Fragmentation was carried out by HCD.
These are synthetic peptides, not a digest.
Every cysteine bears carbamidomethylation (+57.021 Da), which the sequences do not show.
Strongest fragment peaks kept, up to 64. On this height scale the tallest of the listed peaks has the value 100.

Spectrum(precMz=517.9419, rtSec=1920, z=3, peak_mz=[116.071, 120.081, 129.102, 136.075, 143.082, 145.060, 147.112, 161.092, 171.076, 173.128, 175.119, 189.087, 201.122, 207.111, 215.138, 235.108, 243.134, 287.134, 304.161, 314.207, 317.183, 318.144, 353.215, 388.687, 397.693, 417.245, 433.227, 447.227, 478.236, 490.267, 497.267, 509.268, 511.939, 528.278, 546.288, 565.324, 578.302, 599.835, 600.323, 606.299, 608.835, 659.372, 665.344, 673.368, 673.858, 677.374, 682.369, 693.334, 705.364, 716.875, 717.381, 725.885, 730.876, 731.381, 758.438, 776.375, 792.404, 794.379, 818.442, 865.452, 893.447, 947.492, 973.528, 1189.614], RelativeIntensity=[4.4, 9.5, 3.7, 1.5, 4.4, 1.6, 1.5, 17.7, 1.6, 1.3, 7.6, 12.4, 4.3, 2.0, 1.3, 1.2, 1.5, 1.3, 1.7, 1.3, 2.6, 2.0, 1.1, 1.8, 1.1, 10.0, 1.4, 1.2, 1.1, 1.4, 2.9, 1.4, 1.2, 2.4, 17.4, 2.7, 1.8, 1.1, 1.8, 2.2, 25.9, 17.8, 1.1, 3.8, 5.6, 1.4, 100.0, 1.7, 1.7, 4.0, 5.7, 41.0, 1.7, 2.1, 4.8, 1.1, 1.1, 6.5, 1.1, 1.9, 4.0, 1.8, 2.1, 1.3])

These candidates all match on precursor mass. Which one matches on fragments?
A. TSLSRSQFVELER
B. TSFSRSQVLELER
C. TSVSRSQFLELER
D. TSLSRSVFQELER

B
Count the b and y ions that match: 7 for A, 16 for B, 10 for C and 7 for D.

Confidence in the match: firm
Peak annotations:
175.12 y1
304.16 y2
417.25 y3
546.29 y4
659.37 y5
758.44 y6
973.53 y8
565.32 y9^2+
608.84 y10^2+
682.37 y11^2+
725.89 y12^2+
189.09 b2
794.38 b7
397.69 b7^2+
893.45 b8
447.23 b8^2+
287.13 y2-NH3
528.28 y4-H2O
599.84 y10-H2O^2+
600.32 y10-NH3^2+
673.37 y11-H2O^2+
673.86 y11-NH3^2+
716.88 y12-H2O^2+
171.08 b2-H2O
318.14 b3-H2O
776.38 b7-H2O
388.69 b7-H2O^2+
161.09 a2
865.45 a8
511.94 precursor-H2O^3+
207.11 int SF-CO
215.14 int LE-CO
235.11 int SF
243.13 int LE
120.08 F immonium
717.38 y12-H2O^2+ isotope